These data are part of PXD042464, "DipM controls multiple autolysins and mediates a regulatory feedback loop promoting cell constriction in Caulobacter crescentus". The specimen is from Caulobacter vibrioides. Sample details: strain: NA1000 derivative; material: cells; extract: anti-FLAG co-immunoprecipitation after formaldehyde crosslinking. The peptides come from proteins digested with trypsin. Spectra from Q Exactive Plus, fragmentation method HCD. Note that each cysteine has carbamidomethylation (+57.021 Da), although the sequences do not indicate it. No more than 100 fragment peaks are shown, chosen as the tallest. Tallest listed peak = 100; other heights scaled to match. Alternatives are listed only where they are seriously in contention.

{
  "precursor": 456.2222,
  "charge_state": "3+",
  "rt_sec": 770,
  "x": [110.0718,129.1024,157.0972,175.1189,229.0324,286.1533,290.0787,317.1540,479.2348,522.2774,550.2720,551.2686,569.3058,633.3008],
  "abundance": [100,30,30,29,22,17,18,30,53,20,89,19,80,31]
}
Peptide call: HVGAGGAPSPM(ox)VDR (90%)
Modifications: oxidation on M11 | Elemental formula: C56H91N19O19S | Theoretical neutral mass: 1365.6459 Da | Precursor error: -0.8 ppm | Backbone bonds with an ion: 4 of 13 | Source protein: Pectin lyase-related protein (CCNA_03521, A0A0H3CDA9) | Organism: Caulobacter vibrioides | Neutral mass: 1365.645 Da | Residues whose order the peaks leave open: H1-G6, P8-S9, P10-D13
Peak annotations:
  110.0718 imm(H)
  129.1024 internal VG-CO
  157.0972 internal VG
  175.1189 y1+
  317.1540 y5++
  479.2348 b6+
  522.2774 a7+
  550.2720 b7+
  569.3058 y5-CH4SO+
  633.3008 y5+